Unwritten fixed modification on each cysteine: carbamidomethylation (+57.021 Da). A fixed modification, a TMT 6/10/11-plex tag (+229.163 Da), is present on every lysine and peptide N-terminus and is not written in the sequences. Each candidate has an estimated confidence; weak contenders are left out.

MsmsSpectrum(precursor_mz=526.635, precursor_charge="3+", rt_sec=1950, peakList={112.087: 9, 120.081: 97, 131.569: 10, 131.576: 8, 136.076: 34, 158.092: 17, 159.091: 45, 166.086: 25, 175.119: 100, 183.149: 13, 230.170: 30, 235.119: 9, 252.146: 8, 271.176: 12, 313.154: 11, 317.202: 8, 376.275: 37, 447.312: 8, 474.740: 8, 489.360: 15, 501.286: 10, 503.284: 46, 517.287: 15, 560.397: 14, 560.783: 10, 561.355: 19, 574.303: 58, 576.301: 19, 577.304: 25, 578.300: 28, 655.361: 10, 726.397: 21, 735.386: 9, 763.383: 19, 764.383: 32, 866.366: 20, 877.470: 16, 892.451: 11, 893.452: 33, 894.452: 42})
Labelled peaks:
immonium Y	136.076
intact tag	230.170
y1	376.275
y2	489.360
b3	501.286
y3	560.397
b5	655.361
b6	726.397
Possible peptides:
  GDVPGAYEAIK (0.90)
Elemental formula: C66[13C]8H118N14[15N]2O21; Explained intensity: 18%; Backbone bonds with an ion: 6 of 10; Source protein: Glutamate synthase (NADPH), homotetrameric (gltA, A0A6P1ZBI1); Residues: 80-90; Taxon: Oceanidesulfovibrio marinus; Observed mass: 1576.883 Da

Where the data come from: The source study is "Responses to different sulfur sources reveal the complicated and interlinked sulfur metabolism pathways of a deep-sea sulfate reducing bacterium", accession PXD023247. The specimen is from Oceanidesulfovibrio marinus. Sample details: run type: fraction series; strain: CS1; material: cells. Protein cleavage by trypsin. MS2 spectra: HCD, acquired on Q Exactive Plus.